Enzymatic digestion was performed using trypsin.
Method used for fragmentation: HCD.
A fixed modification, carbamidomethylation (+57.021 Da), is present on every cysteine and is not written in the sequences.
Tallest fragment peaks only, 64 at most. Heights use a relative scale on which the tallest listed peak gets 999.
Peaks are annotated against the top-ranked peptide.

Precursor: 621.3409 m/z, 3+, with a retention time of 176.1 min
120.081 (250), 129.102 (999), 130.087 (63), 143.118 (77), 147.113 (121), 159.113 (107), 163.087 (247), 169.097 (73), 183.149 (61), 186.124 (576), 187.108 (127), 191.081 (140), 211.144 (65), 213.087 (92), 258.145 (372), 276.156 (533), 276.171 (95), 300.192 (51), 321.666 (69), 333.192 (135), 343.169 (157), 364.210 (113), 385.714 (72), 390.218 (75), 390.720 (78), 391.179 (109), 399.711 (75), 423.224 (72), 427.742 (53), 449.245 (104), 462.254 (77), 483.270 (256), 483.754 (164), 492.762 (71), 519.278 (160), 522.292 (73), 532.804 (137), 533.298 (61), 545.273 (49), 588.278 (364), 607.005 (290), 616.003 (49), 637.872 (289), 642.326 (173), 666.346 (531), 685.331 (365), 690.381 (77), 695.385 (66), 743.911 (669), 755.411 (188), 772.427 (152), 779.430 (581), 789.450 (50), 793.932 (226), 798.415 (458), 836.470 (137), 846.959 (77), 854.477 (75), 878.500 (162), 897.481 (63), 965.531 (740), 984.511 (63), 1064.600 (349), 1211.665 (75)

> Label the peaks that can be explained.
immonium F (120.081), y1-H2O (129.102), y1-NH3 (130.087), y1 (147.113), int(VS-CO) (159.113), a1 (163.087), int(VS-H2O) (169.097), int(PI-CO) (183.149), int(GK) (186.124), int(VS) (187.108), b1 (191.081), int(PI) (211.144), int(PD) (213.087), y2-H2O (258.145), y2 (276.156), int(FK) (276.171), int(IVS) (300.192), b6^2 (343.169), y6^2 (390.218), y3 (391.179), b7^2 (399.711), int(PDPI) (423.224), b8^2 (449.245), y8^2 (483.270), b9-H2O^2 (483.754), b9^2 (492.762), y4 (519.278), int(PDPIV) (522.292), y9^2 (532.804), b5 (588.278), y11^2 (637.872), y5 (666.346), b6 (685.331), y12^2 (695.385), y13^2 (743.911), y6 (779.430), b14^2 (793.932), b7 (798.415), y15^2 (836.470), y7 (878.500), b8 (897.481), y8 (965.531), b9 (984.511), y9 (1064.600)

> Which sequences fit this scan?
- [Carbamyl]-FGKPDPIVSVIFKDEK | 0.99

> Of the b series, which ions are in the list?
b1, b5, b6, b7, b8, b9 and b14.

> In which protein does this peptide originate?
Myoferlin (MYOF, Q9NZM1), residues 17 to 32.

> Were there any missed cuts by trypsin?
The sequence shows 1: after K13.